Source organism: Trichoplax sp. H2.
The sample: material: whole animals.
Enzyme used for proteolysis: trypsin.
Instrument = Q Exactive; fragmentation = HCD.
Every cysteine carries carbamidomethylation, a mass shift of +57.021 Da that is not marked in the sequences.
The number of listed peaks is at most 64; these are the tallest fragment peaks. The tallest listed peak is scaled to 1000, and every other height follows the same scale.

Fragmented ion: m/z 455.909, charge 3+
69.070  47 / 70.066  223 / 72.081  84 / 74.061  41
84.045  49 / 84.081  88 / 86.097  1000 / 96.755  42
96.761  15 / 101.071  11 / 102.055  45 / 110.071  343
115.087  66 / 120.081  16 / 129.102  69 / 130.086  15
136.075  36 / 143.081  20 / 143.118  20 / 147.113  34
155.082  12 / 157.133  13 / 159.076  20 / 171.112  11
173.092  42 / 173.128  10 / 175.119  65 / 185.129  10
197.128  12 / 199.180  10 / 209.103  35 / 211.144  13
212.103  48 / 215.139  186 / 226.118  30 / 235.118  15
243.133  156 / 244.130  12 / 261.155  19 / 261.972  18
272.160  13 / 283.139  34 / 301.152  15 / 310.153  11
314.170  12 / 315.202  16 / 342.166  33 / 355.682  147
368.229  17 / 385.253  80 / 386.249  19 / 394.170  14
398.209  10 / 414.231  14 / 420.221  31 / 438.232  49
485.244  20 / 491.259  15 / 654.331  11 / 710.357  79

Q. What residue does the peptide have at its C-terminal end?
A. Lysine (K)

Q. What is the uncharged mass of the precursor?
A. (m/z − 1.00728) × 3 = 1364.705 Da.

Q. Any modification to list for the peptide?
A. No modifications to list.

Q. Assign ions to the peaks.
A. L/I immonium (86.097), H immonium (110.071), P immonium (70.066), a2 (215.139), b2 (243.133), y7²⁺ (355.682), K-NH3 immonium (84.081), y7 (710.357), y1-H2O (129.102), int. AA-CO (115.087), E-H2O immonium (84.045), E immonium (102.055), int. AT (173.092), y1²⁺ (74.061), y1 (147.113), int. PQ (226.118), int. TG (159.076), int. GL-CO (143.118), int. AA (143.081), y5 (485.244), y3 (261.155), y1-NH3 (130.086), y10²⁺ (491.259), int. AATG (301.152), int. LP (211.144), int. TGL (272.160), y3-NH3 (244.130), b3 (314.170), int. AT-H2O (155.082), Q immonium (101.071), int. GL (171.112)

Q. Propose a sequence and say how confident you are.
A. IEAATGLPQSHGGK
ID confidence: 99%

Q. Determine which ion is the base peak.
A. What appears at m/z 86.097 is L/I immonium, namely the immonium ion of leucine or isoleucine.

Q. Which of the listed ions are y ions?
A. y1, y3, y5, y7 and y10.